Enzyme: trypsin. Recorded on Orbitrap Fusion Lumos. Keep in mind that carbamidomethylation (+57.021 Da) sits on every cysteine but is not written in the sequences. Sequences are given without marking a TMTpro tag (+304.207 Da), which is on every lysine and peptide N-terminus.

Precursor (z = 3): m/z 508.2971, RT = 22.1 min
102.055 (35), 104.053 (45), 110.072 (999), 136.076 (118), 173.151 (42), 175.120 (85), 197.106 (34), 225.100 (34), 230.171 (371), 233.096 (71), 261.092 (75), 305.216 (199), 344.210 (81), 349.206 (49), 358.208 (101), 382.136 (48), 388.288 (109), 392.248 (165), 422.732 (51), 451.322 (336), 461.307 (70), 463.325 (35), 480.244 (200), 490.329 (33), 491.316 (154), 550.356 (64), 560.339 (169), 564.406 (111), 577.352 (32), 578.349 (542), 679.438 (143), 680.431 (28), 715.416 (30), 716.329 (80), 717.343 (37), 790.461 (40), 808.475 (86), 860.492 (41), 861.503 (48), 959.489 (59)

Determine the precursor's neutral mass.
In daltons, 1521.869, from (m/z − 1.00728) × 3.

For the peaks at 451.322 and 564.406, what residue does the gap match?
Gap: 113.084 | Match: leucine or isoleucine (L/I) | Residue mass: 113.084

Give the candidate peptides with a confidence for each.
SVSHEDIK - 0.99

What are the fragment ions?
immonium H = 110.072 | b3 = 578.349 | y1 = 451.322 | b6++ = 480.244 | tag ion = 305.216 | b3-H2O = 560.339 | b1 = 392.248 | b2 = 491.316 | y3 = 679.438 | y2 = 564.406 | b4++ = 358.208 | y4 = 808.475 | a3 = 550.356 | b6 = 959.489 | b5++ = 422.732 | b4-H2O++ = 349.206 | internal HED = 382.136 | y4-H2O = 790.461 | immonium E = 102.055 | a2 = 463.325 | internal SH = 225.100 | internal SH-CO = 197.106 | b4 = 715.416

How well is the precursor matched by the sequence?
Referenced to the computed m/z of 508.2955, the error is +3.1 ppm.

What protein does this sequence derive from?
Tyrosine-protein phosphatase non-receptor type 23 (Ptpn23, Q6PB44), residues 104 to 111.

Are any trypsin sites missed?
No site was missed.